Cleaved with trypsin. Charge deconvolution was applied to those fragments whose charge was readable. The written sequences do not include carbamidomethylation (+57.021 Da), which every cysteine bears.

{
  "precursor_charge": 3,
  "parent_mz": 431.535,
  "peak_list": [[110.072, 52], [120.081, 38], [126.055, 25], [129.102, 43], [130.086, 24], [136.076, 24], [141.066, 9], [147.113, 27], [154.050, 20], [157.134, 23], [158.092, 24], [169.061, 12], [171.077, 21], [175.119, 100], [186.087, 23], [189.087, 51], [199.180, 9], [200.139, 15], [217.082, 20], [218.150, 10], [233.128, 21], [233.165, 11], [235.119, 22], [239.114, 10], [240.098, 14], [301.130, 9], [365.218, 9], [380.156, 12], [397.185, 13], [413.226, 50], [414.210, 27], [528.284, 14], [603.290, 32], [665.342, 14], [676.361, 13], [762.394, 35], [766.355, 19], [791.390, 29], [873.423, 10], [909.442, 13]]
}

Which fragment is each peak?
147.113 (y1) | 218.150 (y2) | 365.218 (y3) | 528.284 (y4) | 665.342 (y5) | 762.394 (y6) | 217.082 (b2) | 129.102 (y1-H2O) | 130.086 (y1-NH3) | 200.139 (y2-H2O) | 873.423 (y7-H2O) | 189.087 (a2) | 110.072 (imm H) | 120.081 (imm F) | 136.076 (imm Y)

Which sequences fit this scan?
SEANEPHYFAK - very high, 99%

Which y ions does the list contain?
y1, y2, y3, y4, y5 and y6.